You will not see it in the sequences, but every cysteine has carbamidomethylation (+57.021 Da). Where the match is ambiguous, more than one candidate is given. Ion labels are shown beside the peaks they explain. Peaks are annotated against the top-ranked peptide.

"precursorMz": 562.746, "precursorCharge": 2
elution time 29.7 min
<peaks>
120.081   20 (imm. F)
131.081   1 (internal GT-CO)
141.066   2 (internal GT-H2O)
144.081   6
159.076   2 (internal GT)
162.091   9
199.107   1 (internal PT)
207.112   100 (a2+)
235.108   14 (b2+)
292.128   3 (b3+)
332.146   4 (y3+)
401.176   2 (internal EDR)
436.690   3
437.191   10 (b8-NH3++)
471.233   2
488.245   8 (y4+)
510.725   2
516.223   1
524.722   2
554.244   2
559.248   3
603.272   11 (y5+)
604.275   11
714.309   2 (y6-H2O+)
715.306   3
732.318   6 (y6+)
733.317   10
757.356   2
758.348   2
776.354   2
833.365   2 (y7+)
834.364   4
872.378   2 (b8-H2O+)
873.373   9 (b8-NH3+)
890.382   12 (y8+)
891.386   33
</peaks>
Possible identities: {"SFGTEDRPTD": "99%"}
Mods: none; Elemental formula: C46H69N13O20; Explained intensity: 69%; Measured neutral mass: 1123.477 Da; Order taken from the database: S1-F2, P8-D10

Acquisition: The biological source of the sample is Homo sapiens. Fragment ions were generated by HCD.